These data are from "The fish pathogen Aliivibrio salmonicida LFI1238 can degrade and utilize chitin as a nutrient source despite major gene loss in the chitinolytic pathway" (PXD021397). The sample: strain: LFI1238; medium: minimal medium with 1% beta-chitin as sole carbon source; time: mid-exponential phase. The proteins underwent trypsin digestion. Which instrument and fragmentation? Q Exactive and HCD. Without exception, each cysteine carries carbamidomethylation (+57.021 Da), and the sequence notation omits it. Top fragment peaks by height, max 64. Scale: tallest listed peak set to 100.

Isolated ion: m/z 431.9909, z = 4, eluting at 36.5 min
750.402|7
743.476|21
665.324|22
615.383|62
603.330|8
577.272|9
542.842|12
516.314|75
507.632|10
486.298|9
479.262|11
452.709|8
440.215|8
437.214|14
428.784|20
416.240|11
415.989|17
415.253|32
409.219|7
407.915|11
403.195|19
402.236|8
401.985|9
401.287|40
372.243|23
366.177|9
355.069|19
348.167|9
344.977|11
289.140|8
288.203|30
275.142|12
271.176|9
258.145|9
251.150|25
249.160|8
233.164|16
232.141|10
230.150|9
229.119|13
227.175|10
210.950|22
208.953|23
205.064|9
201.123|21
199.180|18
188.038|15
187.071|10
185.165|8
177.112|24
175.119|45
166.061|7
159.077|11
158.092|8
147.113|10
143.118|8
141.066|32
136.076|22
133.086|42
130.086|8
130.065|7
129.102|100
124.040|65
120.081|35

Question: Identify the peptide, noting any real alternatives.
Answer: GM[+15.9949]GELHLDIKVDILR (confidence 99%)

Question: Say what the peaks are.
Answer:
mz,ion
141.066,b2-CH4SO
158.092,y1-NH3
175.119,y1
205.064,b2
271.176,y2-NH3
288.203,y2
366.177,internal-HLD
372.243,y6²⁺
401.287,y3
407.915,y10³⁺
415.989,precursor-CH4SO⁴⁺
416.240,precursor-CH4SO⁴⁺ iso1
428.784,y7²⁺
437.214,internal-GELH
440.215,b5-CH4SO
479.262,internal-LHLD
486.298,y8²⁺
507.632,y13³⁺
516.314,y4
542.842,y9²⁺
577.272,b6-CH4SO
615.383,y5
743.476,y6

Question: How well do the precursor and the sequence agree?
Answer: m/z (calc) = 431.9895; error = +3.1 ppm.

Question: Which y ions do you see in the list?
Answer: y1, y2, y3, y4, y5, y6, y7, y8, y9, y10 and y13.

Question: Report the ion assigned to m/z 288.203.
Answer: The identity of the m/z 288.203 peak is y2: the last 2 residues (LR), charge 1+.

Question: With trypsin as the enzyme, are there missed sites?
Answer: 1, on the C-terminal side of K10.